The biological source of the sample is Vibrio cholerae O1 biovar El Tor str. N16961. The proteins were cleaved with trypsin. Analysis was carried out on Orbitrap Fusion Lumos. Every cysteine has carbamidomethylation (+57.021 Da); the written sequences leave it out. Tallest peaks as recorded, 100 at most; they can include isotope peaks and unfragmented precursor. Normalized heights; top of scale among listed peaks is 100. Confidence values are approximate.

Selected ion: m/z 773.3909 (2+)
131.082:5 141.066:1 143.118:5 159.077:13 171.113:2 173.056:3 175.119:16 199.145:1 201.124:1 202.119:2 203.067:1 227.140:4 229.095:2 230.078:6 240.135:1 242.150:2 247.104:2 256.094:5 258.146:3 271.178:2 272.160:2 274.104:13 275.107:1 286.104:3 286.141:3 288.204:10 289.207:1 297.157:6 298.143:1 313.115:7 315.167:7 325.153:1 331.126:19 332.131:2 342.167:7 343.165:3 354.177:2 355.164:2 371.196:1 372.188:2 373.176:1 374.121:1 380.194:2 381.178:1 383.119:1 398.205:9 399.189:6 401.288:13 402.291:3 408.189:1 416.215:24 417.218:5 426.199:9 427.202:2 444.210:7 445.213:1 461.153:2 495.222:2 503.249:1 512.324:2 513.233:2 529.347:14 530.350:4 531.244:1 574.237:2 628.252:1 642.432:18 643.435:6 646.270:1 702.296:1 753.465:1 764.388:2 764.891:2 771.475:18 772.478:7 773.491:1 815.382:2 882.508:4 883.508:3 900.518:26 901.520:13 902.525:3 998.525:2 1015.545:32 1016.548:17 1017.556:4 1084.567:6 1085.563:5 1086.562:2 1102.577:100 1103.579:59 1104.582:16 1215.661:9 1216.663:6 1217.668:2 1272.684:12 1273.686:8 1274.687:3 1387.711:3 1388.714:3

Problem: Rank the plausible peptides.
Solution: TGDGLSDEELQLLR (almost certain, 99%)

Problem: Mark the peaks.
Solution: 131.082 a2 | 141.066 b2-H2O | 143.118 int(GL-CO) | 159.077 b2 | 171.113 int(GL) | 173.056 int(GD) | 175.119 y1 | 201.124 int(LS) | 203.067 int(SD) | 230.078 int(GDG) | 240.135 int(GLS-H2O) | 242.150 int(LQ) | 256.094 b3-H2O | 258.146 int(GLS) | 271.178 y2-NH3 | 274.104 b3 | 275.107 b3 13C | 286.141 int(DGL) | 288.204 y2 | 289.207 y2 13C | 313.115 b4-H2O | 331.126 b4 | 332.131 b4 13C | 343.165 int(GDGL) | 371.196 int(ELQ) | 373.176 int(DGLS) | 374.121 int(DEE) | 401.288 y3 | 402.291 y3 13C | 416.215 a5 | 417.218 a5 13C | 426.199 b5-H2O | 427.202 b5-H2O 13C | 444.210 b5 | 445.213 b5 13C | 461.153 int(SDEE) | 503.249 a6 | 512.324 y4-NH3 | 513.233 b6-H2O | 529.347 y4 | 530.350 y4 13C | 531.244 b6 | 642.432 y5 | 643.435 y5 13C | 646.270 b7 | 753.465 y6-H2O | 764.388 prec-H2O²⁺ | 764.891 prec-H2O²⁺ 13C | 771.475 y6 | 772.478 y6 13C | 882.508 y7-H2O | 883.508 y7-H2O 13C | 900.518 y7 | 901.520 y7 13C | 902.525 y7 13C2 | 998.525 y8-NH3 | 1015.545 y8 | 1016.548 y8 13C | 1017.556 y8 13C2 | 1084.567 y9-H2O | 1085.563 y9-H2O 13C | 1086.562 y9-H2O 13C2 | 1102.577 y9 | 1103.579 y9 13C | 1104.582 y9 13C2 | 1215.661 y10 | 1216.663 y10 13C | 1217.668 y10 13C2 | 1272.684 y11 | 1273.686 y11 13C | 1274.687 y11 13C2 | 1387.711 y12 | 1388.714 y12 13C

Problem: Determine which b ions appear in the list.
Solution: b2, b3, b4, b5, b6 and b7.

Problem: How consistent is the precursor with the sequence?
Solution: Computed m/z 773.3914, giving -0.6 ppm error.